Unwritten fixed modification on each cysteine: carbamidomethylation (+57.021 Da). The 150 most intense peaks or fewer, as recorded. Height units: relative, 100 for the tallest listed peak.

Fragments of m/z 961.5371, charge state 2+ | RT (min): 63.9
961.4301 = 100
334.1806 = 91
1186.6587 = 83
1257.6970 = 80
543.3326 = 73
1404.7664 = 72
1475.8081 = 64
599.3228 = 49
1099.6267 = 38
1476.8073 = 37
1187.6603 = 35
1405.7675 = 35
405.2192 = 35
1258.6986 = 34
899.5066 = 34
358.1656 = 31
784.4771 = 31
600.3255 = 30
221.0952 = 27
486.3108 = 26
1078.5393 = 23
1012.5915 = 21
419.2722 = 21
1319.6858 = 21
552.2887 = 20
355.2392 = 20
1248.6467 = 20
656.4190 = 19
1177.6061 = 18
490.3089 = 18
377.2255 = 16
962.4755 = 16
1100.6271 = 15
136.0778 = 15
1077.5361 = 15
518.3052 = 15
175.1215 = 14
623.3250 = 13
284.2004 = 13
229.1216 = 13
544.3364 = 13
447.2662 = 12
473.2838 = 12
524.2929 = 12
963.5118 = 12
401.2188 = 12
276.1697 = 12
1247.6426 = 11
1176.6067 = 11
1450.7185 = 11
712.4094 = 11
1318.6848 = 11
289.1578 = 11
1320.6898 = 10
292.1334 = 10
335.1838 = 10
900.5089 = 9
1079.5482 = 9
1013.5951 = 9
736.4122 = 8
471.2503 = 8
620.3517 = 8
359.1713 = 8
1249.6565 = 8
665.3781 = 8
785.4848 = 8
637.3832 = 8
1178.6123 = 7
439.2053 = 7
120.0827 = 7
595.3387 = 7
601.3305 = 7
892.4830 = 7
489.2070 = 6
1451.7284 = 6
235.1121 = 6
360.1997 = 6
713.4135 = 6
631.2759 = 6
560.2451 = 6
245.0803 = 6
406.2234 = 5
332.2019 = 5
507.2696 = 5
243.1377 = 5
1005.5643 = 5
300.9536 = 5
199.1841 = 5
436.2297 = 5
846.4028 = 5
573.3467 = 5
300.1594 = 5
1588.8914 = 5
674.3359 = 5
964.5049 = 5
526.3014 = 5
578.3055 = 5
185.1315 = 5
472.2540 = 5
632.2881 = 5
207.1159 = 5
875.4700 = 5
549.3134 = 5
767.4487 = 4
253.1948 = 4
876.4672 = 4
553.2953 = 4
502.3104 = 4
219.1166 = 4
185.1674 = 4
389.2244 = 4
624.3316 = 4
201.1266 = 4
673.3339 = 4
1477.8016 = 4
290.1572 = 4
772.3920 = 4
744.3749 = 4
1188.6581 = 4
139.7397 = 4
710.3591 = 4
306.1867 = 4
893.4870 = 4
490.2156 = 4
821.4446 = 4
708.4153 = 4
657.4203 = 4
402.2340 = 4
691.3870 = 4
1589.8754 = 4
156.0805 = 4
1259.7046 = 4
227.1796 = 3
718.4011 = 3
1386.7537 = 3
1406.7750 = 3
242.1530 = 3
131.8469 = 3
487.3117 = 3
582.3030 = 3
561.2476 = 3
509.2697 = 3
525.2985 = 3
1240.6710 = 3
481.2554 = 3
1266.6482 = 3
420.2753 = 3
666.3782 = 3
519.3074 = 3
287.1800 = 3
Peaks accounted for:
175.12: y1 +R
276.17: y2 +T
486.31: y4 +PI
543.33: y5 +G
656.42: y6 +I
784.48: y7 +Q
899.51: y8 +D
1012.59: y9 +L
1099.63: y10 +S
1186.66: y11 +S
1257.70: y12 +A
1404.77: y13 +F
1475.81: y14 +A
1588.89: y15 +I
221.10: b2 +YG
334.18: b3 +L
447.27: b4 +I
518.31: b5 +A
665.38: b6 +F
736.41: b7 +A
1266.65: b12
526.30: y5-NH3
767.45: y7-NH3
1240.67: y12-NH3
620.35: y12-H2O 2+
1386.75: y13-H2O
718.40: b7-H2O
1248.65: b12-H2O
306.19: a3
419.27: a4
490.31: a5
637.38: a6
708.42: a7
185.13: internal-IA
199.18: internal-LI-CO
201.13: internal-SL
219.12: internal-AF
227.18: internal-LI
242.15: internal-QI
284.20: internal-GLI
332.20: internal-IAF
355.24: internal-GLIA
120.08: immonium F
136.08: immonium Y
335.18: b3 13C
420.28: a4 13C
487.31: y4 13C
519.31: b5 13C
544.34: y5 13C
657.42: y6 13C
666.38: b6 13C
785.48: y7 13C
900.51: y8 13C
1013.60: y9 13C
1100.63: y10 13C
1187.66: y11 13C
1188.66: y11 13C2
1249.66: b12-H2O 13C
1258.70: y12 13C
1259.70: y12 13C2
1405.77: y13 13C
1406.78: y13 13C2
1476.81: y14 13C
1477.80: y14 13C2
Sequence: YGLIAFASSLDQIGPITR - 99%
Chemical formula: C88H140N22O26 | Precursor error: +14.9 ppm | Matched intensity: 58% | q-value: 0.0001 | Order not shown by the fragments: Y1-G2, P15-I16
Likely interfering peptide: IDELMAAVDSYIPTPER, 2+, precursor 960.48. Ions: b2 229.12, b3 358.17, y3 401.22, b4 471.25, y5 599.32, b6 673.33, y6 712.41, b7 744.37, y7 875.47, y9 1077.54, y10 1176.61, y11 1247.64, y12 1318.68

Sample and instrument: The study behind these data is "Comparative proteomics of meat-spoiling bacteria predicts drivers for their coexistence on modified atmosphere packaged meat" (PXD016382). Sample conditions: material: bacterial cells; medium: meat simulation medium; time: exponential growth phase. Proteins were subjected to digestion with trypsin. Recorded with HCD fragmentation (instrument: Q Exactive HF-X).